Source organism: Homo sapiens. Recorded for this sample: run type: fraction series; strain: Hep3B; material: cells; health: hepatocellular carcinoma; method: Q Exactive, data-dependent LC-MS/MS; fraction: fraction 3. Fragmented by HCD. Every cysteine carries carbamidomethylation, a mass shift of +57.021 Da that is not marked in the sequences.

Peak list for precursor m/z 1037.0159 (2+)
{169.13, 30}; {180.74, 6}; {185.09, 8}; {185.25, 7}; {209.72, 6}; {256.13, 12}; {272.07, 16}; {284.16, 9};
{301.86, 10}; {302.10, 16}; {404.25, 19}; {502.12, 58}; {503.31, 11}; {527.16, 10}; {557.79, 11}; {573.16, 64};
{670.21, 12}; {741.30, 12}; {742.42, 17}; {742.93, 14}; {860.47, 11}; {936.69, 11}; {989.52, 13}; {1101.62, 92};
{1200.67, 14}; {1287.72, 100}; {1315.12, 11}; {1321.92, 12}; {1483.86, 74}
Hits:
* QCN[Deamidated]DAPVSVLQEDIVGSLK 90%
Chemical formula: C87H145N23O33S; Cleavages seen: 7 of 18; Order not fixed by the main ion series: Q1-A5, P6-V7, L10-Q11, E12-I14, G16-K19
Matched peaks: y12 (1287.72), y10 (1101.62), y14 (1483.86), b5-NH3 (573.16), b4-NH3 (502.12), y4 (404.25), y14²⁺ (742.42), int. N[Deamidated]DA (302.10), b2-NH3 (272.07), y11 (1200.67), b6-NH3 (670.21), y5 (503.31), y8 (860.47)